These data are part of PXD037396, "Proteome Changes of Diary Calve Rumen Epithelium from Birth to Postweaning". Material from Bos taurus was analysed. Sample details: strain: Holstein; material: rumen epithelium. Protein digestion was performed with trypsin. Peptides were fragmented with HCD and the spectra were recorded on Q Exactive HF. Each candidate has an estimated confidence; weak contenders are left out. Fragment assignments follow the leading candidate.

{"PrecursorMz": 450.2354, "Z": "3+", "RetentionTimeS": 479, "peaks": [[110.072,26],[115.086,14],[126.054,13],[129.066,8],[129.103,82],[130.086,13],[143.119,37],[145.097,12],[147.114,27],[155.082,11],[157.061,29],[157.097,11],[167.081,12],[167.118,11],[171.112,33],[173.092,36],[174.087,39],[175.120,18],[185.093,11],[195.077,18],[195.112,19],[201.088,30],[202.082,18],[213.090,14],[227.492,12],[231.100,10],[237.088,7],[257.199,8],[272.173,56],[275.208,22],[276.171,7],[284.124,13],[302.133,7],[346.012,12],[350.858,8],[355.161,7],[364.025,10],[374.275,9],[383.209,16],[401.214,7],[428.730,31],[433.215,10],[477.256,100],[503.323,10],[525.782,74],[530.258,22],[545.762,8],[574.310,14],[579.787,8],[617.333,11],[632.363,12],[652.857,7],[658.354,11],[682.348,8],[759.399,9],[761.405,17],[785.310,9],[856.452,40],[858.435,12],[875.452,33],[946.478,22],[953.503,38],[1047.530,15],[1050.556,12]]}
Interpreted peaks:
175.12 → y1 +R
272.17 → y2 +P
401.21 → y3 +E
530.26 → y4 +E
658.35 → y5 +K
759.40 → y6 +T
856.45 → y7 +P
428.73 → y7++
953.50 → y8 +P
477.26 → y8++
1050.56 → y9 +P
525.78 → y9++
350.86 → y9+++
574.31 → y10++ +P
383.21 → y10+++
202.08 → b2 +NS
174.09 → a2
Proposed peptides:
- NSPPPPTKEEPR (0.99)
Theoretical neutral mass: 1347.6783 Da
Error: +4.5 ppm
Intensity explained: 40%
Backbone bonds with an ion: 10 of 11
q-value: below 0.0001
Source protein: NAD-dependent protein deacetylase sirtuin-2 (SIRT2, F6QK60)
Protein's organism: Bos taurus
Neutral mass: 1347.684 Da